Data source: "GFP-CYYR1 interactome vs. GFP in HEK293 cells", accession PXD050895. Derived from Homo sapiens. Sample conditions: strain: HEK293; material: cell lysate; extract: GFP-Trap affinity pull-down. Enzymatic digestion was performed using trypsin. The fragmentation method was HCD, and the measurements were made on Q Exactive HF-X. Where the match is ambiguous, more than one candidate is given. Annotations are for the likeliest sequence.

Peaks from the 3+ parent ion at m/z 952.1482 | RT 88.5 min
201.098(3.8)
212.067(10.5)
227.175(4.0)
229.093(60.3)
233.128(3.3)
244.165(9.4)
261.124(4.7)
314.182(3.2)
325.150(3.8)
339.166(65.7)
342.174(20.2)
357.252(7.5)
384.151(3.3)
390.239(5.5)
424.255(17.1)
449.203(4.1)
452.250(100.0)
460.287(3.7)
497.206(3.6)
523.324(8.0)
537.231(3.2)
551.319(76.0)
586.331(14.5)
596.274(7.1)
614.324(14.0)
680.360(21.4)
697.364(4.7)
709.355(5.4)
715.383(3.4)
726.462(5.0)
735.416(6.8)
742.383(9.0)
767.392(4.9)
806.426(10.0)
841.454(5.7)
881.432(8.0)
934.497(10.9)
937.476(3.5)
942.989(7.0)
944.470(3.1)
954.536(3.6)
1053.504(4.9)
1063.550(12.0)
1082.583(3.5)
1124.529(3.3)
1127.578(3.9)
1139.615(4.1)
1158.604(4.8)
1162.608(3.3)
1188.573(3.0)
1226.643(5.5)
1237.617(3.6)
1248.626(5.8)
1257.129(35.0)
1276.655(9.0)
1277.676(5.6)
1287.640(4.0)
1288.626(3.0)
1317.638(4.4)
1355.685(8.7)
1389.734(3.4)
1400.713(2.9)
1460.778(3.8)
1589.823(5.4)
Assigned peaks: 460.287 (y4), 735.416 (y6), 934.497 (y8), 1063.550 (y9), 1162.608 (y10), 1276.655 (y11), 1389.734 (y12), 1460.778 (y13), 1589.823 (y14), 1257.129 (y22^2+), 229.093 (b2), 342.174 (b3), 1248.626 (b22^2+), 212.067 (b2-NH3), 325.150 (b3-NH3), 201.098 (a2), 314.182 (a3), 537.231 (int. PYFE)
Best hit: NNIPYFETSAKEAINVEQAFQTIAR
Match confidence: high, 99%
Runners-up: none
Modifications: none
Formula: C127H196N34O41
Calculated monoisotopic mass: 2853.4297 Da
Error: -2.4 ppm
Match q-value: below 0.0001
Source protein: Ras-related protein Rab-7a (RAB7A, P51149)
Location: 147-171
Protein's organism: Homo sapiens
Measured neutral mass: 2853.423 Da